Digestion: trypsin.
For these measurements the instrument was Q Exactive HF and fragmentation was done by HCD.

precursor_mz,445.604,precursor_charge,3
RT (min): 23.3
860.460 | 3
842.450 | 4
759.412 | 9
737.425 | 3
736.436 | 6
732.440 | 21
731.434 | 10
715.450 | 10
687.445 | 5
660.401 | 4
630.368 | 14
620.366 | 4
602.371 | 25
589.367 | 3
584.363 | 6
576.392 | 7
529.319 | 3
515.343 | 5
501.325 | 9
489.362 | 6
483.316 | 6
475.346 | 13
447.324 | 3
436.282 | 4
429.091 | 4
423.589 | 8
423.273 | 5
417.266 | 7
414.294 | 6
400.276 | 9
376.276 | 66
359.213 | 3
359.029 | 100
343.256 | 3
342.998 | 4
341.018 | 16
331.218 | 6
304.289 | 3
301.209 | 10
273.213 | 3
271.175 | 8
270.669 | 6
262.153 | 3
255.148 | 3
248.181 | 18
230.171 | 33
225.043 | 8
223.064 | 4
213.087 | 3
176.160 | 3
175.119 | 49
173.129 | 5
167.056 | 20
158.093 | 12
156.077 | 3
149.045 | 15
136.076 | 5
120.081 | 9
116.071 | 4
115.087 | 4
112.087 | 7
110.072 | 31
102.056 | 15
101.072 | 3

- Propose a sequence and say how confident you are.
  [TMT6plex]-AVTEETVK[TMT6plex] (high)

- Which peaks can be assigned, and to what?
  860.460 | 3 b6
842.450 | 4 b6-H2O
759.412 | 9 b5
737.425 | 3 ?
736.436 | 6 ?
732.440 | 21 ?
731.434 | 10 ?
715.450 | 10 ?
687.445 | 5 ?
660.401 | 4 ?
630.368 | 14 b4
620.366 | 4 ?
602.371 | 25 a4
589.367 | 3 ?
584.363 | 6 ?
576.392 | 7 y3
529.319 | 3 ?
515.343 | 5 ?
501.325 | 9 b3
489.362 | 6 ?
483.316 | 6 b3-H2O
475.346 | 13 y2
447.324 | 3 ?
436.282 | 4 ?
429.091 | 4 ?
423.589 | 8 ?
423.273 | 5 ?
417.266 | 7 ?
414.294 | 6 ?
400.276 | 9 b2
376.276 | 66 y1
359.213 | 3 ?
359.029 | 100 ?
343.256 | 3 ?
342.998 | 4 ?
341.018 | 16 ?
331.218 | 6 ?
304.289 | 3 ?
301.209 | 10 b1
273.213 | 3 a1
271.175 | 8 ?
270.669 | 6 ?
262.153 | 3 ?
255.148 | 3 ?
248.181 | 18 ?
230.171 | 33 intact tag
225.043 | 8 ?
223.064 | 4 ?
213.087 | 3 ?
176.160 | 3 ?
175.119 | 49 ?
173.129 | 5 ?
167.056 | 20 ?
158.093 | 12 ?
156.077 | 3 ?
149.045 | 15 ?
136.076 | 5 ?
120.081 | 9 ?
116.071 | 4 ?
115.087 | 4 ?
112.087 | 7 ?
110.072 | 31 ?
102.056 | 15 imm. E
101.072 | 3 ?

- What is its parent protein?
  Tryptophan--tRNA ligase, cytoplasmic (Wars1, Q6P7B0), residues 455 to 462.

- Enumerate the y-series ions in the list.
  y1, y2 and y3.

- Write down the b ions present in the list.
  b1, b2, b3, b4, b5 and b6.